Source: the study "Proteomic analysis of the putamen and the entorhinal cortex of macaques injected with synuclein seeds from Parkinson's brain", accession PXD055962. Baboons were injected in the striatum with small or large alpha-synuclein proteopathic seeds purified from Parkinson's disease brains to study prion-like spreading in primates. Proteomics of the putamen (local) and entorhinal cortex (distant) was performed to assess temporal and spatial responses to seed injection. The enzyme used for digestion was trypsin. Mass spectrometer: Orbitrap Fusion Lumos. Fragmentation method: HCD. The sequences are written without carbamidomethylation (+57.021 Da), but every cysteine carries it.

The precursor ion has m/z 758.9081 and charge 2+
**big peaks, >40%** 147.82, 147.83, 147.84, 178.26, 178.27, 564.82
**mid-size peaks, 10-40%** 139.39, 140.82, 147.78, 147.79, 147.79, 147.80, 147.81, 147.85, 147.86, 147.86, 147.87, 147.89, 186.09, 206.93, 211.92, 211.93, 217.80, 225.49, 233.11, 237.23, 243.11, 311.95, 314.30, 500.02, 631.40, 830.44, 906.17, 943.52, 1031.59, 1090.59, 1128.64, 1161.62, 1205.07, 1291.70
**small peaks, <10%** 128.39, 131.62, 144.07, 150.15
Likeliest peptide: NAGLAFIELINEGR (probable)
Calculated monoisotopic mass: 1515.8045 Da
Bonds covered: 6 of 13
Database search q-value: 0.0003
Measured neutral mass: 1515.802 Da
Residues the ladder does not order: N1-A2, E8-R14
Explained peaks:
  186.09 b2
  243.11 b3
  830.44 y7
  943.52 y8
  1090.59 y9
  1161.62 y10